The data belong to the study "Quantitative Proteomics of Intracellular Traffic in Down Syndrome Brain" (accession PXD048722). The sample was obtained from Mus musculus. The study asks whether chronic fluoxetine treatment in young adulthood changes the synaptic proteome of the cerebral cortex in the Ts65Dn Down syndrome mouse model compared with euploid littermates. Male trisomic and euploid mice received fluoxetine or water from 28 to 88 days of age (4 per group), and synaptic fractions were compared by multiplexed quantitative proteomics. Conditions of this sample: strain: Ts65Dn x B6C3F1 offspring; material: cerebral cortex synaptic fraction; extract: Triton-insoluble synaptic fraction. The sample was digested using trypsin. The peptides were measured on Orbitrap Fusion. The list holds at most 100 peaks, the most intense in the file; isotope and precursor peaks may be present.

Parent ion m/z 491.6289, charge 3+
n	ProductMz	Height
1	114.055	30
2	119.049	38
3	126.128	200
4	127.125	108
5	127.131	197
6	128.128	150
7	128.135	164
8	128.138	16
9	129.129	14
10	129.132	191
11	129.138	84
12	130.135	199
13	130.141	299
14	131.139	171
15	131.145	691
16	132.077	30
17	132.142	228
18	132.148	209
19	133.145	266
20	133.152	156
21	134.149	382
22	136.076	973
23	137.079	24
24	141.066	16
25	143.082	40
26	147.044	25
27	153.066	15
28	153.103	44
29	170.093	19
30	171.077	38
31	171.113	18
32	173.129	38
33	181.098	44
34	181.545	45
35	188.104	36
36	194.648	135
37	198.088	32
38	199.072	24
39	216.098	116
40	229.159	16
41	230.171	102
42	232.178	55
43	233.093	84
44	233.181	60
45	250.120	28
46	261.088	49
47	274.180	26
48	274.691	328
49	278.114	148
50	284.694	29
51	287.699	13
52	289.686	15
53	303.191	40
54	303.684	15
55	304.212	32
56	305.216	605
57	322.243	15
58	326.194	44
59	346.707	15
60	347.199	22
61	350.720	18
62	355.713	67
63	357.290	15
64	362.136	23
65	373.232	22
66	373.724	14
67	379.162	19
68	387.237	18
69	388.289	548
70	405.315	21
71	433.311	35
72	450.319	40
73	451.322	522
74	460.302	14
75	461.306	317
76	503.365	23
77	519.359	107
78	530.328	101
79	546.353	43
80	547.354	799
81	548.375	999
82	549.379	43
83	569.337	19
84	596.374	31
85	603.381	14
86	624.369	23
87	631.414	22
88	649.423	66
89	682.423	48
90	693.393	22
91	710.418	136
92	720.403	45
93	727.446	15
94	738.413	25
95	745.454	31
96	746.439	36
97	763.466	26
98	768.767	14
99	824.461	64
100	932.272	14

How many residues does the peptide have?
It has 7 residues.

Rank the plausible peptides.
- NK(+304.21)YNTPK(+304.21) | strong, 95%

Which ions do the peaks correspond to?
y1 +K(+304.21) at 451.322, y2 +P at 548.375, y2++ at 274.691, y3 +T at 649.423, y4 +N at 763.466, b2 +NK(+304.21) at 547.354, b2++ at 274.180, b3 +Y at 710.418, b3++ at 355.713, b4 +N at 824.461, y1-H2O at 433.311, y3-H2O at 631.414, y4-H2O at 745.454, y4-NH3 at 746.439, y4-H2O++ at 373.232, y4-NH3++ at 373.724, b2-NH3 at 530.328, b3-NH3 at 693.393, b3-H2O++ at 346.707, b3-NH3++ at 347.199, a2 at 519.359, a3 at 682.423, NT-CO internal at 188.104, NT-H2O internal at 198.088, NT internal at 216.098, YN-CO internal at 250.120, YN internal at 278.114, YNT internal at 379.162, K(+304.21)Y internal at 596.374, Imm-Y at 136.076, cleaved tag at 305.216, reporter ion at 126.128, reporter ion at 127.125, reporter ion at 127.131, reporter ion at 128.128, reporter ion at 128.135, reporter ion at 128.138, reporter ion at 129.129, reporter ion at 129.132, reporter ion at 129.138, reporter ion at 130.135, reporter ion at 130.141, reporter ion at 131.139, reporter ion at 131.145, reporter ion at 132.142, reporter ion at 132.148, reporter ion at 133.145, reporter ion at 133.152, reporter ion at 134.149, Imm-Y M+1 at 137.079, y2 M+1 at 549.379

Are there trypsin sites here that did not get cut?
1 skipped, after K2.

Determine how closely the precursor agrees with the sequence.
Expected m/z 491.6287; deviation +0.3 ppm.